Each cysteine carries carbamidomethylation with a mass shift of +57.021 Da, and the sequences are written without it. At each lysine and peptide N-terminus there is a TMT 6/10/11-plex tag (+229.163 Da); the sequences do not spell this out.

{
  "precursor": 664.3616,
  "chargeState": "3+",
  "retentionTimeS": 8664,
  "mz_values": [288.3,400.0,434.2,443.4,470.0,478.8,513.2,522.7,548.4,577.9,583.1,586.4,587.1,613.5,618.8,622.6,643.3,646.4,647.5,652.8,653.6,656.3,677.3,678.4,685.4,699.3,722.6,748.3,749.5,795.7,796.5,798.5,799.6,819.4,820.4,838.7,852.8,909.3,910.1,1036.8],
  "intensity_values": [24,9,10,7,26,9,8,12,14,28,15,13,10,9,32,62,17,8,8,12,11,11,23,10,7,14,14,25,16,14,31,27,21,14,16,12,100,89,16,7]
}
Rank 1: EQVLVSASEAAEM[Oxidation]ILR
Reliability: 99%
Close rivals: -
PTMs: oxidation on M13; Molecular formula: C82[13C]4H148N21[15N]O29S; Intensity explained: 62%; From protein: CCT-beta (PAPYR_4665, A0ABQ8UPV6); Position in protein: 495-510; Observed mass: 1990.063 Da
Marked peaks: 288.3 y2; 443.4 b6++; 513.2 b8-H2O++; 522.7 b8++; 548.4 y4; 577.9 b9-H2O++; 586.4 b3; 587.1 b9++; 613.5 b10-H2O++; 622.6 b10++; 677.3 y5; 678.4 y5 iso1; 699.3 b4; 722.6 b12++; 748.3 y6; 798.5 b5; 819.4 y7; 852.8 b14++; 909.3 b15++

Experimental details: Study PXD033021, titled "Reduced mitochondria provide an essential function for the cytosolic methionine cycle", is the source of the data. Sample species: Paratrimastix pyriformis. Sample details: material: cells; tmt channels: differential centrifugation subcellular fractions (LOPIT). Cleavage enzyme: trypsin. Precursors were fragmented using CID; instrument: Orbitrap Fusion. Fragment m/z values are accurate only to about 0.5.